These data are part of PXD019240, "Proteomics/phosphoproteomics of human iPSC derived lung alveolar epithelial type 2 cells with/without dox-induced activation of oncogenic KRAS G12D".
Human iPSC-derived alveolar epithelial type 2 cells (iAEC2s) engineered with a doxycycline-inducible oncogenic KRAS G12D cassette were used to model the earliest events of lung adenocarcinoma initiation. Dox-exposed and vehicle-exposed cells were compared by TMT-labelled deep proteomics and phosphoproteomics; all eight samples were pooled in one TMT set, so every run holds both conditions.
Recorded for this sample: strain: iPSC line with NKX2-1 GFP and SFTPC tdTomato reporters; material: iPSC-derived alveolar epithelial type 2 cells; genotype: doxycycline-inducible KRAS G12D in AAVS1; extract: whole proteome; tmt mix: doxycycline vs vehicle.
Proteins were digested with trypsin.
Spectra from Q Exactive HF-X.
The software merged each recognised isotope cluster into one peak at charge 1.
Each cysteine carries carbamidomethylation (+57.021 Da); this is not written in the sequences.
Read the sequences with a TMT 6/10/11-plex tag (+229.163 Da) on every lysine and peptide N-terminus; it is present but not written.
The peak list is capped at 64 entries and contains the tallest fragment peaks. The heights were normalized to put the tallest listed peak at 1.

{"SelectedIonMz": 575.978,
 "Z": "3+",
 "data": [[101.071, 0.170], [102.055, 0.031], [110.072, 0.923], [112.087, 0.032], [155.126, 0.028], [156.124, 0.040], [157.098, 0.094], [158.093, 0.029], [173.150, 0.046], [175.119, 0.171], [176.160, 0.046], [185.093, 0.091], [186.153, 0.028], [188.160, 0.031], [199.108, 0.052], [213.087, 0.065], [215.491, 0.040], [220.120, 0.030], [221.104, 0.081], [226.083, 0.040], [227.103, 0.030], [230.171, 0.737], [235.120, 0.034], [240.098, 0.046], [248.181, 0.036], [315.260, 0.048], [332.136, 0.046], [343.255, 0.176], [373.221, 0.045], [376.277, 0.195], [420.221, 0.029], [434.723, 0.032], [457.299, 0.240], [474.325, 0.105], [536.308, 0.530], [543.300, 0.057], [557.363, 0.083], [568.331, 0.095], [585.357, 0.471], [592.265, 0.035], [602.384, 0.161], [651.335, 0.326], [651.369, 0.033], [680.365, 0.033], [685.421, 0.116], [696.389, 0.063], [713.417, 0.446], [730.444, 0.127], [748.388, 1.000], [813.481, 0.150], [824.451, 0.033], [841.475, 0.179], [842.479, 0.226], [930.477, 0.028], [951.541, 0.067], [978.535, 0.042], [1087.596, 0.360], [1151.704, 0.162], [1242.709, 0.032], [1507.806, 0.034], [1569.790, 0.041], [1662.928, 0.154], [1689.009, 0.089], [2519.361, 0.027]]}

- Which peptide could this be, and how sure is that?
  LNQQQHPDCK
Est. probability: 0.99

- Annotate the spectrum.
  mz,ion
101.07,imm. Q
110.07,imm. H
185.09,internal PD-CO
213.09,internal PD
230.17,cleaved tag
235.12,internal HP
315.26,a1
343.26,b1
376.28,y1
457.30,b2
536.31,y2
557.36,a3
568.33,b3-NH3
585.36,b3
651.34,y3
685.42,a4
696.39,b4-NH3
713.42,b4
748.39,y4
813.48,a5
824.45,b5-NH3
841.48,b5
978.54,b6